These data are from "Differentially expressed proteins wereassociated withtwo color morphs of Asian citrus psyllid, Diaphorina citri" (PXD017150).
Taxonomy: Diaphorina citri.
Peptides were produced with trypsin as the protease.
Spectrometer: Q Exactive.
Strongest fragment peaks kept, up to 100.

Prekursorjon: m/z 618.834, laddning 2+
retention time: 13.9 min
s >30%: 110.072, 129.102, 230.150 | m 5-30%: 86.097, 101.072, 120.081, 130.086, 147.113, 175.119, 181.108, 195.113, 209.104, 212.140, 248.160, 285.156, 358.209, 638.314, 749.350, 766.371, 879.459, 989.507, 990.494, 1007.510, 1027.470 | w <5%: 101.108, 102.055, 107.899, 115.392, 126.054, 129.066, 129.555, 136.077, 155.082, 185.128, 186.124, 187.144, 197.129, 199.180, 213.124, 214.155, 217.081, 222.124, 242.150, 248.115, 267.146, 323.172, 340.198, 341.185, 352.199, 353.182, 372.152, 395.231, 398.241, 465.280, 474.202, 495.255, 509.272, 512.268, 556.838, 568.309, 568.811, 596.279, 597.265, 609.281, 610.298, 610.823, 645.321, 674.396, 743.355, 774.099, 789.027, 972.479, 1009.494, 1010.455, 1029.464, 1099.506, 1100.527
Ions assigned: 147.113 [y1+] | 248.160 [y2+] | 395.231 [y3+] | 509.272 [y4+] | 638.314 [y5+] | 766.371 [y6+] | 879.459 [y7+] | 1007.510 [y8+] | 568.309 [y9++] | 230.150 [b2+] | 358.209 [b3+] | 989.507 [b8+] | 495.255 [b8++] | 129.102 [y1-H2O+] | 130.086 [y1-NH3+] | 749.350 [y6-NH3+] | 990.494 [y8-NH3+] | 212.140 [b2-H2O+] | 213.124 [b2-NH3+] | 340.198 [b3-H2O+] | 341.185 [b3-NH3+] | 972.479 [b8-NH3+] | 372.152 [int QEN] | 86.097 [L/I immonium] | 101.072 [Q immonium] | 101.108 [K immonium] | 102.055 [E immonium] | 120.081 [F immonium] | 568.811 [y9++ isotope]
Possible peptides: {"TKQIQENFTK": "secure, 99%"}
Elemental formula: C54H89N15O18; Bond coverage: 9 of 9; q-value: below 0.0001; Measured neutral mass: 1235.653 Da